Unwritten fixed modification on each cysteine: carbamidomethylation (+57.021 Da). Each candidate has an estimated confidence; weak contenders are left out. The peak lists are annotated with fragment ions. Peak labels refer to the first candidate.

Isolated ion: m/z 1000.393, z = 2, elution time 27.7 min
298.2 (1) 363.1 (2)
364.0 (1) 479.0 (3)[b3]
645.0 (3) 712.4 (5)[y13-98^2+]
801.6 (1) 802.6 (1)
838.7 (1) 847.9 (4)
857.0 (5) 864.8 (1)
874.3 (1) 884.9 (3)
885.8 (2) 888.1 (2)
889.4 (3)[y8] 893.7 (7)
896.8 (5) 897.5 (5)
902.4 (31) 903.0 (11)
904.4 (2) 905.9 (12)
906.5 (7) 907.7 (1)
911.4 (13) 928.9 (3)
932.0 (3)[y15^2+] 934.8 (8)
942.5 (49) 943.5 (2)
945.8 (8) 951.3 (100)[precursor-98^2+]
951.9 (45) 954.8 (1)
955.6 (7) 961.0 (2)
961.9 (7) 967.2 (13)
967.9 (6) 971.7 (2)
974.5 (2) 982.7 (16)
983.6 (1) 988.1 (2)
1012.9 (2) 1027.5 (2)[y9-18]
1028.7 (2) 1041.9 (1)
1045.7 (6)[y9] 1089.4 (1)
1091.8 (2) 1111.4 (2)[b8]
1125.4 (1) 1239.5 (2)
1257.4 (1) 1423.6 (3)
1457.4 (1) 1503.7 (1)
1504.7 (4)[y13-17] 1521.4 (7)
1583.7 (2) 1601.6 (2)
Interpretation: HCT(ph)PS(ph)PDRSPELSSNR (98%)
Modifications: phosphorylation on T3 and phosphorylation on S5
Elemental formula: C73H120N26O34P2S
Monoisotopic mass: 1998.7656 Da
Matched intensity: 28%
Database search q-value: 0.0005
Protein's organism: Mus musculus
Precursor neutral mass: 1998.771 Da
Order not fixed by the main ion series: C2-T3, P4-D7, S9-R16

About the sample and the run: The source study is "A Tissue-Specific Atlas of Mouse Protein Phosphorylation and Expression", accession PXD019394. Source organism: Mus musculus. Proteolysis was carried out with trypsin. Precursors were fragmented using CID; instrument: LTQ Orbitrap. MS2 resolution: low (0.5 m/z tolerance).